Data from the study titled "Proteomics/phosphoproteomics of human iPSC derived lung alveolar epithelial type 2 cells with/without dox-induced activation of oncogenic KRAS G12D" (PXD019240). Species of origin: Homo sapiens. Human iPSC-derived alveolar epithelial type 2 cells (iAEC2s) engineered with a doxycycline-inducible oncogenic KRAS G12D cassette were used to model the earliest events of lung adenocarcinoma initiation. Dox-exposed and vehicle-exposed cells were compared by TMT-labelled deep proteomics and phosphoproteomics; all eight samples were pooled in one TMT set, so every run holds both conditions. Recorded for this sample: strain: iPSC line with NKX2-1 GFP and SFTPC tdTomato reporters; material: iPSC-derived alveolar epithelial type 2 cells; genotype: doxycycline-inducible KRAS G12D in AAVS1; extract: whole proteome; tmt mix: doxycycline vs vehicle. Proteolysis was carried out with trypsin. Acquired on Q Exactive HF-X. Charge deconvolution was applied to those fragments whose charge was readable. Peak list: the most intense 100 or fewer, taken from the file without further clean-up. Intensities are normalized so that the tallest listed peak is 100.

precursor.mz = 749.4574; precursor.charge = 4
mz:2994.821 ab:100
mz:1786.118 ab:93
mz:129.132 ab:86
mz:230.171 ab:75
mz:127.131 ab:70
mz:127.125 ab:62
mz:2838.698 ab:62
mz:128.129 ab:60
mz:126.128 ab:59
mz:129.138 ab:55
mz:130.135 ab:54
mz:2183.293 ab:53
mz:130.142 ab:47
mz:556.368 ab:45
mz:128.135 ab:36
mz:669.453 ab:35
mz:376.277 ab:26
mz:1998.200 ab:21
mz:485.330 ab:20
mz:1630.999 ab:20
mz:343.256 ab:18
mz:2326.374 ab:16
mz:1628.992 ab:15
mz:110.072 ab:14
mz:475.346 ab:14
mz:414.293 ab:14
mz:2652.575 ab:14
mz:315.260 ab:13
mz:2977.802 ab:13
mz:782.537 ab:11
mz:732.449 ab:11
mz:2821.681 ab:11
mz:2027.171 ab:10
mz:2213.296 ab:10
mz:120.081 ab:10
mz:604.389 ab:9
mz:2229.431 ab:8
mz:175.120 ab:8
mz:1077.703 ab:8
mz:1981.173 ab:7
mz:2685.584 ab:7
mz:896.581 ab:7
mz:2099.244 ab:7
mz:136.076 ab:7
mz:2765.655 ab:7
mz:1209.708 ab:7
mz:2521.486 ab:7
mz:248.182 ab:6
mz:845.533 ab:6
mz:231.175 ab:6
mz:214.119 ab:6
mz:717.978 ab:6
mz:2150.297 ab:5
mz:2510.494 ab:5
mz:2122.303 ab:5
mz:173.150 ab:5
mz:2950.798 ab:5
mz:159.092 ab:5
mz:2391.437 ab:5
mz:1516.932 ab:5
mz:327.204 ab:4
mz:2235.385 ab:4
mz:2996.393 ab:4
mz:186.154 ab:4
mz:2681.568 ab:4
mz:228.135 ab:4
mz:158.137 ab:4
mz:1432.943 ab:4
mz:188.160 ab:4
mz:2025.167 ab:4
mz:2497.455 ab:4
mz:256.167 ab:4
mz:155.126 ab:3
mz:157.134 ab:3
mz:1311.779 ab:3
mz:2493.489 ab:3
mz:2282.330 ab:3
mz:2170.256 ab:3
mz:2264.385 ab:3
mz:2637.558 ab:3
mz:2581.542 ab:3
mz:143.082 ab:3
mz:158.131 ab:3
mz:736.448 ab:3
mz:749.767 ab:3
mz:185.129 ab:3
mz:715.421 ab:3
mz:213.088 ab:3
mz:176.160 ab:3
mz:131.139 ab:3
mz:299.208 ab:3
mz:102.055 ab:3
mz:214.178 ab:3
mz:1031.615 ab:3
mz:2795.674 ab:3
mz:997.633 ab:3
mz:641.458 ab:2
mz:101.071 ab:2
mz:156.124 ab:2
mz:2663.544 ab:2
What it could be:
1) [TMT6plex]-IAAAILNTPDLRK[TMT6plex]QWLQEVK[TMT6plex]	99%
Formula: C129[13C]12H235N32[15N]3O35
Intensity explained: 77%
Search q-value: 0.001
Taxon: Homo sapiens
Precursor neutral mass: 2993.800 Da
Residues whose order the peaks leave open: P9-D10, L11-R12, K13-Q14
Interpreted peaks:
| m/z | ion |
|---|---|
| 376.277 | y1 |
| 475.346 | y2 |
| 604.389 | y3 |
| 732.449 | y4 |
| 845.533 | y5 |
| 1031.615 | y6 |
| 1516.932 | y8 |
| 1786.118 | y10 |
| 1998.200 | y12 |
| 2099.244 | y13 |
| 2213.296 | y14 |
| 2326.374 | y15 |
| 2510.494 | y17 |
| 2581.542 | y18 |
| 2652.575 | y19 |
| 343.256 | b1 |
| 414.293 | b2 |
| 485.330 | b3 |
| 556.368 | b4 |
| 669.453 | b5 |
| 782.537 | b6 |
| 896.581 | b7 |
| 997.633 | b8 |
| 1209.708 | b10 |
| 2150.297 | b15 |
| 2391.437 | b17 |
| 715.421 | y4-NH3 |
| 1981.173 | y12-NH3 |
| 2493.489 | y17-NH3 |
| 315.260 | a1 |
| 641.458 | a5 |
| 2122.303 | a15 |
| 2994.821 | parent |
| 143.082 | internal-AA |
| 157.134 | internal-AI-CO |
| 185.129 | internal-AI |
| 213.088 | internal-PD |
| 214.119 | internal-AAA |
| 228.135 | internal-LN |
| 256.167 | internal-AAI |
| 327.204 | internal-AAAI |
| 101.071 | immonium Q |
| 102.055 | immonium E |
| 159.092 | immonium W |
| 230.171 | intact tag |
| 126.128 | reporter |
| 127.125 | reporter |
| 127.131 | reporter |
| 128.129 | reporter |
| 128.135 | reporter |
| 129.132 | reporter |
| 129.138 | reporter |
| 130.135 | reporter |
| 130.142 | reporter |
| 131.139 | reporter |
| 231.175 | intact tag 13C |